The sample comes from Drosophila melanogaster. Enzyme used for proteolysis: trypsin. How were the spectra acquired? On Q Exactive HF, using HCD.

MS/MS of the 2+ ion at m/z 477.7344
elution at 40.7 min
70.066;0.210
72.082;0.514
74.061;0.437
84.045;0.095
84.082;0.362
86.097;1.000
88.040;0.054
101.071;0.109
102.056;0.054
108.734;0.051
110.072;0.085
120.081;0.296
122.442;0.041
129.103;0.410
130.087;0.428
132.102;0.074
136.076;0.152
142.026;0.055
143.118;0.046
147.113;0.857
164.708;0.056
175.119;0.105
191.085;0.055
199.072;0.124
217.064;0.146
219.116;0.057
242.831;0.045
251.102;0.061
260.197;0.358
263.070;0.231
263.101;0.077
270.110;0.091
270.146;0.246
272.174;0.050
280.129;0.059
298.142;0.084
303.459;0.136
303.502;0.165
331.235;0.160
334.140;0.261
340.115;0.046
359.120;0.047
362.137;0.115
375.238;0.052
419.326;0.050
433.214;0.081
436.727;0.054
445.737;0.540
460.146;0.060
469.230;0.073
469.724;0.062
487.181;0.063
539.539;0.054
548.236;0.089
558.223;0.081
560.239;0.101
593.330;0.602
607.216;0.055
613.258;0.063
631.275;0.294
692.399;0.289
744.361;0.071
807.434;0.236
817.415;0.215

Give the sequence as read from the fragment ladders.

Precursor: m/z 477.7344; charge: 2+; neutral mass: 953.454 Da.

y series from the C-terminal end, starting value H2O + H+ (19.018):
y1 147.113: +128.095 = K
y2 260.197: +113.084 = L/I
y3 331.235: +71.038 = A
y5 593.330: +262.095 = a gap consistent with D + F, or M + M
y6 692.399: +99.069 = V
y7 807.434: +115.035 = D
From the final y ion to the whole peptide (MH+): 147.03 = M(+15.99)

Reading from the N-terminal end, the b series starts at a proton (1.007):
b2 263.070: +262.063 = a gap consistent with D + M(+15.99), or M + M
b3 362.137: +99.067 = V

Putting the steps together: M[+15.9949]DV{262.095}ALK. This is not a full sequence. Each L may be isoleucine.

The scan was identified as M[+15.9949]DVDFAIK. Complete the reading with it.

262.095 Da is DF, whose residues add up to 262.095.
Peptide mass: 953.453 Da (calculated).

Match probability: 99%
Labelled peaks:
imm(L/I): 86.097
y1: 147.113
y5: 593.330
precursor-CH4SO²⁺: 445.737
imm(V): 72.082
y1-NH3: 130.087
y1-H2O: 129.103
imm(K-NH3): 84.082
y2: 260.197
imm(F): 120.081
b6-CH4SO: 631.275
y6: 692.399
a3: 334.140
y7: 807.434
b2: 263.070
y3: 331.235
b2-CH4SO: 199.072
b3: 362.137
b5-CH4SO: 560.239
b3-CH4SO: 298.142
int. DF: 263.101
b7-CH4SO: 744.361
imm(D): 88.040